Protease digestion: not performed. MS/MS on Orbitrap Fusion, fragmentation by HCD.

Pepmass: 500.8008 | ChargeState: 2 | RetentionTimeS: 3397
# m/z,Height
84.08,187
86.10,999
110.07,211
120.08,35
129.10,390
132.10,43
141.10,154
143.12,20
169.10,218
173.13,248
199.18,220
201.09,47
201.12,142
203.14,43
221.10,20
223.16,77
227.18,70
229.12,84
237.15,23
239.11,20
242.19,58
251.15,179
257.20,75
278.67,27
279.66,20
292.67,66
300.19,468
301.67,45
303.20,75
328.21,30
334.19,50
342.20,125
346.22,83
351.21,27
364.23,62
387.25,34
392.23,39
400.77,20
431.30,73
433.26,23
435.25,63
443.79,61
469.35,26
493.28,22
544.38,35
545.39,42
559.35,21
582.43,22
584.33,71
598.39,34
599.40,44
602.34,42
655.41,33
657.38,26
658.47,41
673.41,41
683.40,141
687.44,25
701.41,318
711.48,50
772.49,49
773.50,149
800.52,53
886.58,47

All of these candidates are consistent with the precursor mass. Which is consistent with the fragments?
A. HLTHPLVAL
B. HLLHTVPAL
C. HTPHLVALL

Answer: B

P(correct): 99%
Assignments: 132.10 -> y_1+ +L | 203.14 -> y_2+ +A | 300.19 -> y_3+ +P | 251.15 -> b_2+ +HL | 364.23 -> b_3+ +L | 602.34 -> b_5+ +HT | 301.67 -> b_5++ | 701.41 -> b_6+ +V | 351.21 -> b_6++ | 435.25 -> b_8++ +PA | 346.22 -> b_3-H2O+ | 584.33 -> b_5-H2O+ | 292.67 -> b_5-H2O++ | 683.40 -> b_6-H2O+ | 342.20 -> b_6-H2O++ | 223.16 -> a_2+ | 673.41 -> a_6+ | 141.10 -> PA-CO internal | 169.10 -> PA internal | 173.13 -> TV-CO internal | 201.12 -> TV internal | 221.10 -> HT-H2O internal | 239.11 -> HT internal | 86.10 -> L/I immonium | 110.07 -> H immonium
Looks chimeric with: ILDLIKKGV (2+, m/z 499.83): 227.18 -> b_2+ | 303.20 -> y_3+ | 431.30 -> y_4+ | 544.38 -> y_5+ | 772.49 -> y_7+